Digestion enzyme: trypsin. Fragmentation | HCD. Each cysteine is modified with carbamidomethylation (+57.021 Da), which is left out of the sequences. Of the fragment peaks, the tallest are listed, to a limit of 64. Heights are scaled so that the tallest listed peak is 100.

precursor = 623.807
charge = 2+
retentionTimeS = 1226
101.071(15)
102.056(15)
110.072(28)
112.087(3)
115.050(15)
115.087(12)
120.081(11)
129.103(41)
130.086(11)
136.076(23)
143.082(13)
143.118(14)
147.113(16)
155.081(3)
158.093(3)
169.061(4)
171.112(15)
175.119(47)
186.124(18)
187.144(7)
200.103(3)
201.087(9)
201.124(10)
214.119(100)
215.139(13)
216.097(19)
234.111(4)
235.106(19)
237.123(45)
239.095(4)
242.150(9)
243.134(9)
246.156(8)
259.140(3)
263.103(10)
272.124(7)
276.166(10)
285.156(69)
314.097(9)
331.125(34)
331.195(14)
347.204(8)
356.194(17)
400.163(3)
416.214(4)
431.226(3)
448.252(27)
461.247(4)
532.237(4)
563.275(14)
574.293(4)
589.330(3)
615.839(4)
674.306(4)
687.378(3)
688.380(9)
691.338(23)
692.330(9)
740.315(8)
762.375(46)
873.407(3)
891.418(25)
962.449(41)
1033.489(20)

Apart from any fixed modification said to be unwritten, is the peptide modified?
Yes, namely carbamylation on the N-terminus.

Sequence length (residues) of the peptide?
Number of residues: 12.

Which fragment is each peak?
[(175.12, "y(1) +R"), (276.17, "y(2) +T"), (347.20, "y(3) +A"), (448.25, "y(4) +T"), (563.28, "y(5) +D"), (691.34, "y(6) +Q"), (762.38, "y(7) +A"), (891.42, "y(8) +E"), (962.45, "y(9) +A"), (1033.49, "y(10) +A"), (115.05, "b(1) +(+43.01)-A"), (214.12, "b(2) +V"), (285.16, "b(3) +A"), (356.19, "b(4) +A"), (158.09, "y(1)-NH3"), (259.14, "y(2)-NH3"), (431.23, "y(4)-NH3"), (674.31, "y(6)-NH3"), (873.41, "y(8)-H2O"), (186.12, "a(2)"), (115.09, "internal AA-CO"), (143.08, "internal AA"), (143.12, "internal VA-CO"), (171.11, "internal VA"), (200.10, "internal AQ"), (201.09, "internal AE"), (242.15, "internal VAA"), (272.12, "internal AAE"), (101.07, "immonium Q"), (102.06, "immonium E"), (112.09, "immonium R-NH3")]

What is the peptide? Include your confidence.
(+43.01)-AVAAEAQDTATR
Reliability: very high
Other possibilities: none

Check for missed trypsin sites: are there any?
Zero.

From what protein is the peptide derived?
Laminin subunit alpha-5 (LAMA5, O15230), residues 2634 to 2645.